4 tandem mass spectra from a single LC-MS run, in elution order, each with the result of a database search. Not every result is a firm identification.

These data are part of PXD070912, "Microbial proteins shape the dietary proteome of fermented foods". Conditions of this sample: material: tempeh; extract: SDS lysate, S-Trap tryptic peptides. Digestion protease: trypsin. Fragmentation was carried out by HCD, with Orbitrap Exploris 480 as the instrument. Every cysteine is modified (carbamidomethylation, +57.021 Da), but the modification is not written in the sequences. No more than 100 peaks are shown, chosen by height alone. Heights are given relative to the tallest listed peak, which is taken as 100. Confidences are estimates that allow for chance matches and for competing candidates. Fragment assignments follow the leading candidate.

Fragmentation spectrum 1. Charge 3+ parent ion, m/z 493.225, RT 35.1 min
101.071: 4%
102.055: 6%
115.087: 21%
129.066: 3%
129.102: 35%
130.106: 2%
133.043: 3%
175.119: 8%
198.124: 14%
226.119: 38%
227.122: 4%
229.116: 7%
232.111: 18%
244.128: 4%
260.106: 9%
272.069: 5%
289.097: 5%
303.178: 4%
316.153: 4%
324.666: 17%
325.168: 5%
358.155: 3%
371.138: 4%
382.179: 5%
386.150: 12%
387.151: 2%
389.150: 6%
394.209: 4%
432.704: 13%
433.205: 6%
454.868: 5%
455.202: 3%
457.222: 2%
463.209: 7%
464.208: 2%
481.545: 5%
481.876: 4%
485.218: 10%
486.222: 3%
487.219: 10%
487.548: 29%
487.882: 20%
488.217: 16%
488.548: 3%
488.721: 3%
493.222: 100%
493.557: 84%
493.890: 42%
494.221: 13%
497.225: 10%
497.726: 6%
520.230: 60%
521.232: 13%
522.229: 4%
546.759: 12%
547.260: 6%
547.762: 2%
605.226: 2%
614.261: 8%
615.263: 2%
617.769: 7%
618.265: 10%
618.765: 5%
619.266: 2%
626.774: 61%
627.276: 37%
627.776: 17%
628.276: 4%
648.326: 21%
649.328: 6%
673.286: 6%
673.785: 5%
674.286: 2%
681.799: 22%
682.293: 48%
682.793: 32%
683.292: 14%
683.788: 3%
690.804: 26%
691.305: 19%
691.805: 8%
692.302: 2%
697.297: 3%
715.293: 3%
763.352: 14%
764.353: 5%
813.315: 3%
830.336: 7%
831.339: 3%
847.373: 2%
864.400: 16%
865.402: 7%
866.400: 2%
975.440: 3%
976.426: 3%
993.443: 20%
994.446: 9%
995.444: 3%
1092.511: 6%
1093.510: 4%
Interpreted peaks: 101.07 imm Q, 102.06 imm E, 133.04 imm C(cam), 175.12 y1, 198.12 a2, 226.12 b2, 227.12 b2 13C, 232.11 int(CV-CO), 244.13 int(DK), 260.11 int(CV), 289.10 int(QC), 303.18 y2, 316.15 y5-NH3²⁺, 324.67 y5²⁺, 325.17 y5²⁺ 13C, 358.16 a3, 371.14 int(CVE-H2O), 382.18 y6²⁺, 386.15 b3, 387.15 b3 13C, 389.15 int(CVE), 432.70 y7²⁺, 433.21 y7²⁺ 13C, 457.22 a4, 463.21 y3, 464.21 y3 13C, 485.22 b4, 486.22 b4 13C, 487.22 p-H2O³⁺, 487.55 p-NH3³⁺, 487.88 p-NH3³⁺ 13C, 488.22 p-NH3³⁺ 13C2, 488.55 p-NH3³⁺ 13C3, 493.22 p³⁺, 493.56 p³⁺ 13C, 493.89 p³⁺ 13C2, 494.22 p³⁺ 13C3, 497.23 y8²⁺, 497.73 y8²⁺ 13C, 520.23 y4, 521.23 y4 13C, 546.76 y9²⁺, 547.26 y9²⁺ 13C, 547.76 y9²⁺ 13C2, 614.26 b5, 615.26 b5 13C, 617.77 y10-H2O²⁺, 618.27 y10-NH3²⁺, 618.77 y10-NH3²⁺ 13C, 619.27 y10-NH3²⁺ 13C2, 626.77 y10²⁺, 627.28 y10²⁺ 13C, 627.78 y10²⁺ 13C2, 628.28 y10²⁺ 13C3, 648.33 y5, 649.33 y5 13C, 681.80 y11-H2O²⁺, 682.29 y11-NH3²⁺, 682.79 y11-NH3²⁺ 13C, 683.29 y11-NH3²⁺ 13C2, 683.79 y11-NH3²⁺ 13C3, 690.80 y11²⁺, 691.31 y11²⁺ 13C, 691.81 y11²⁺ 13C2, 692.30 y11²⁺ 13C3, 697.30 b6-H2O, 763.35 y6, 764.35 y6 13C, 813.32 b7-NH3, 830.34 b7, 831.34 b7 13C, 847.37 y7-NH3, 864.40 y7, 865.40 y7 13C, 866.40 y7 13C2, 975.44 y8-H2O, 993.44 y8, 994.45 y8 13C, 995.44 y8 13C2, 1092.51 y9, 1093.51 y9 13C
Peptide: PQCVETDKGCQR (99%)
Intensity explained: 90%; Precursor neutral mass: 1476.653 Da

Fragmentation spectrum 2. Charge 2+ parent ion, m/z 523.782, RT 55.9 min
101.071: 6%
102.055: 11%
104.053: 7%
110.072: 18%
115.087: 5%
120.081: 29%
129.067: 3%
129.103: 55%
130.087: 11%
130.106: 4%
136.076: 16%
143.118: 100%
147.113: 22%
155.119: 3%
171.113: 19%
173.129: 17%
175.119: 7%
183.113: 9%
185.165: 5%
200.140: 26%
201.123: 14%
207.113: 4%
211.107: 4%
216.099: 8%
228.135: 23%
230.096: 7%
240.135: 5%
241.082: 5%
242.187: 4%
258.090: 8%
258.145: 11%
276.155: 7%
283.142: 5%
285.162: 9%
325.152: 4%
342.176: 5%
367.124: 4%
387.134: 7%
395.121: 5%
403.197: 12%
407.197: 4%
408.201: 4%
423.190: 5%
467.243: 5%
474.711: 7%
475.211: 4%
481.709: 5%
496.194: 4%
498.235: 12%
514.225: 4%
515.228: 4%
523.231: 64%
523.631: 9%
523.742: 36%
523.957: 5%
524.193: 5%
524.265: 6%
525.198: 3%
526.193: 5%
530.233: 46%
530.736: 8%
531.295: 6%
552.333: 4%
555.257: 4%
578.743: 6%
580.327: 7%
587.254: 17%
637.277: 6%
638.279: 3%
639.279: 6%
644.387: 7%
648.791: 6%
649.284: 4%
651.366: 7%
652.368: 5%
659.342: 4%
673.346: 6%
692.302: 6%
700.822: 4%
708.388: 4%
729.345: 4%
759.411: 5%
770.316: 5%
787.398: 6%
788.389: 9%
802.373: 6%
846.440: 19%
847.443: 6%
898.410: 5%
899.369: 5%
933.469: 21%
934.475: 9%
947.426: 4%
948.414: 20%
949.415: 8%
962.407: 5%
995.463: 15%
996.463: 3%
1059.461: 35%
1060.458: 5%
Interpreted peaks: 104.05 imm M, 173.13 a2, 183.11 b2-H2O, 201.12 b2, 403.20 y4, 467.24 y9²⁺, 531.30 y5, 644.39 y6, 759.41 y7, 846.44 y8, 847.44 y8 13C, 933.47 y9, 934.48 y9 13C
Peptide: ISSDLKPGMV (90%)
Intensity explained: 13%; Precursor neutral mass: 1045.549 Da

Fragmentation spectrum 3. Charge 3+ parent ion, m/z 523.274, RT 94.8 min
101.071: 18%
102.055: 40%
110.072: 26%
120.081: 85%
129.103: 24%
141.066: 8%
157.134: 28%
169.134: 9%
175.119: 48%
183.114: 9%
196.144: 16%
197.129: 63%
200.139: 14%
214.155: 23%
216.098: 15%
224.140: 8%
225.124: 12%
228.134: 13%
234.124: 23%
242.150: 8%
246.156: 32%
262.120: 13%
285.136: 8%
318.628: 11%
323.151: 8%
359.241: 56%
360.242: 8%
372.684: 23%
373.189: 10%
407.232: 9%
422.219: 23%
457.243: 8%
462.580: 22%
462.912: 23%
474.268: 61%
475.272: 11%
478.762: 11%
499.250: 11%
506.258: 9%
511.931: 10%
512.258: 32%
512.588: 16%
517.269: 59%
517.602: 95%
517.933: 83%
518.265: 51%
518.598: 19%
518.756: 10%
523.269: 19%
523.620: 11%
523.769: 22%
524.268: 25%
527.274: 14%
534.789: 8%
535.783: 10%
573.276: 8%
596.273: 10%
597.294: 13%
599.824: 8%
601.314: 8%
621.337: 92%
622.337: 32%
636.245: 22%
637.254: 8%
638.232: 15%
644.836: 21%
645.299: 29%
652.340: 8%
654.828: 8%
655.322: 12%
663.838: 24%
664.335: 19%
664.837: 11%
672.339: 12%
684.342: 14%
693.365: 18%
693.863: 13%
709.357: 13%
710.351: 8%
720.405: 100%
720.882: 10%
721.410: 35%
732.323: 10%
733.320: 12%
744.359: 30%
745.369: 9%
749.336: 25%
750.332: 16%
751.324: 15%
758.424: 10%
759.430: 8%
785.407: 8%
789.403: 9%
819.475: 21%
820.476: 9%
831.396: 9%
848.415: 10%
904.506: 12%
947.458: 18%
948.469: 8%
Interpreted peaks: 101.07 a1, 102.06 imm E, 120.08 imm F, 175.12 y1, 200.14 int(NL-CO), 214.16 a2, 224.14 b2-H2O, 225.12 b2-NH3, 228.13 int(NL), 242.15 b2, 246.16 y2, 359.24 y3, 360.24 y3 13C, 457.24 y4-NH3, 474.27 y4, 475.27 y4 13C, 517.27 p-H2O³⁺, 517.60 p-NH3³⁺, 517.93 p-NH3³⁺ 13C, 518.27 p-NH3³⁺ 13C2, 518.60 p-NH3³⁺ 13C3, 621.34 y5, 622.34 y5 13C, 654.83 y11-H2O²⁺, 655.32 y11-NH3²⁺, 663.84 y11²⁺, 664.34 y11²⁺ 13C, 664.84 y11²⁺ 13C2, 720.41 y6, 721.41 y6 13C, 732.32 b6-NH3, 819.48 y7, 820.48 y7 13C, 848.42 b7
Peptide: QLEENLVVFDLAR, carrying a sodium ion in place of a proton (+21.982 Da) at an undetermined site (90%)
Precursor neutral mass: 1566.800 Da

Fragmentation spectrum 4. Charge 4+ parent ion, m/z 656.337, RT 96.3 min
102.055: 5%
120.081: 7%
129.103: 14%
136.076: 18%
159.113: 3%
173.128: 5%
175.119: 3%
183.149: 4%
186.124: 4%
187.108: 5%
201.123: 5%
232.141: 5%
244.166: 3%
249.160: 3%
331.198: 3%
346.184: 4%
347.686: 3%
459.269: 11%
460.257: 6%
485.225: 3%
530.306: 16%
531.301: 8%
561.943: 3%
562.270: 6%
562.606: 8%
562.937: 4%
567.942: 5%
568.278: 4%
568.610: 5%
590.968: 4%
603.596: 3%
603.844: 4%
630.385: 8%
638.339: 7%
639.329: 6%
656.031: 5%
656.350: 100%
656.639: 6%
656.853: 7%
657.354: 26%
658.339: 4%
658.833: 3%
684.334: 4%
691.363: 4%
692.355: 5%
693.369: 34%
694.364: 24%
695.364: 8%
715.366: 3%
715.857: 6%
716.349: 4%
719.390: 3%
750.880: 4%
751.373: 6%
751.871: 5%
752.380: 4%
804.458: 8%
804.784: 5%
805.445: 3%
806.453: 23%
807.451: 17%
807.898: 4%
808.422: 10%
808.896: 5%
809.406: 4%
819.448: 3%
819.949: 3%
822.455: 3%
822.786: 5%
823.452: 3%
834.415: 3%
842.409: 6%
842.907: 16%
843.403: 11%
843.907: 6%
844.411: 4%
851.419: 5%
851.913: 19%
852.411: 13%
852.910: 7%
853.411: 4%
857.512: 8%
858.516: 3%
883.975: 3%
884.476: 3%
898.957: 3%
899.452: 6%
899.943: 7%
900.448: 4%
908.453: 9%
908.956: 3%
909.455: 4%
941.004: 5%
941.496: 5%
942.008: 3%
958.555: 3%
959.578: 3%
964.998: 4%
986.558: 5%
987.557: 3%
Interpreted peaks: 120.08 imm F, 136.08 imm Y, 175.12 y1, 232.14 y2, 346.18 y3, 459.27 y4, 530.31 y5, 658.34 b11²⁺, 691.36 b6, 693.37 y6, 715.86 b12²⁺, 751.37 b13²⁺, 751.87 b13²⁺ 13C, 752.38 b13²⁺ 13C2, 806.45 y7, 807.45 y7 13C, 842.91 b15-H2O²⁺, 843.40 b15-H2O²⁺ 13C, 843.91 b15-H2O²⁺ 13C2, 844.41 b15-H2O²⁺ 13C3, 851.91 b15²⁺, 852.41 b15²⁺ 13C, 852.91 b15²⁺ 13C2, 853.41 b15²⁺ 13C3, 899.45 b16-H2O²⁺, 908.45 b16²⁺, 908.96 b16²⁺ 13C, 909.46 b16²⁺ 13C2, 965.00 b17²⁺
Peptide: KNAMFVPHYNLN(deam)ANSIIYALNGR as its M+1 isotope (60%); else KNAMFVPHYNLNAN(deam)SIIYALNGR as its M+1 isotope (20%); else something else (20%)
Precursor neutral mass: 2621.319 Da (M+1 peak)